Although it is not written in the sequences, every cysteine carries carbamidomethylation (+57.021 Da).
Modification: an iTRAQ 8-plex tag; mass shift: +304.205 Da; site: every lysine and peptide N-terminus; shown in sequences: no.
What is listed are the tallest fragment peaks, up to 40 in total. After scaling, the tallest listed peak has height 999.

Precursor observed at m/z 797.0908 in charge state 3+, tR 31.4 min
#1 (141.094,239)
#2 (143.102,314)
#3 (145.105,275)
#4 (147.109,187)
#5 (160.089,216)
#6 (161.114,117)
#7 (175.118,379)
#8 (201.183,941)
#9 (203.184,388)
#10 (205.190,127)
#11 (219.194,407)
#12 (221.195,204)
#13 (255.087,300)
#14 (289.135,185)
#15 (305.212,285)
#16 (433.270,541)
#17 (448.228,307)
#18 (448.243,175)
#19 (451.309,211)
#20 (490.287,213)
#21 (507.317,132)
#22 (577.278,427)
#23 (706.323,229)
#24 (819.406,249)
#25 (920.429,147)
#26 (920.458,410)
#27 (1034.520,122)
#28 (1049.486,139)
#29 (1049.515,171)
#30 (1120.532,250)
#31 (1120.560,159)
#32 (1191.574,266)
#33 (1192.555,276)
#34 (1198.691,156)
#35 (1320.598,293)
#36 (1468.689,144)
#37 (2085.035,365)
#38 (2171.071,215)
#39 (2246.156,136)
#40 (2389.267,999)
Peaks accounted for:
175.118 y1
448.228 y4
577.278 y5
706.323 y6
819.406 y7
920.458 y8
1049.486 y9
1120.532 y10
1191.574 y11
1320.598 y12
433.270 b1
490.287 b2
1198.691 b5
289.135 y2-NH3
2389.267 p
305.212 whole tag
Potential peptides:
* QGKFEAAETLEEAAMR (prob. 99%)
Modifications: only the fixed ones
Calculated monoisotopic mass: 2388.2569 Da
Precursor error: -2.6 ppm
Share of listed intensity explained: 47%
Bond coverage: 12 of 15
Protein: Kinesin light chain 1 (Klc1, O88447)
Position in protein: 476-491
Species: Mus musculus
Precursor neutral mass: 2388.251 Da
Order not shown by the fragments: K3-F4, A13-M15

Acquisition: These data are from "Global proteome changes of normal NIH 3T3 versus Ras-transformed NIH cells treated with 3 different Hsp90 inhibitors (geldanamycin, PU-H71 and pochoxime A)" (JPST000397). Organism of origin: Mus musculus. Experimental condition: material: cultured fibroblast cells; time: 24 h treatment; medium: DMEM with 10% fetal bovine serum; mixed in run: normal NIH-3T3 and Ras-transformed NIH-3T3 cells treated with vehicle (DMSO), geldanamycin, PU-H71 or pochoxime A. For digestion, trypsin was used. Acquisition instrument: TripleTOF 5600.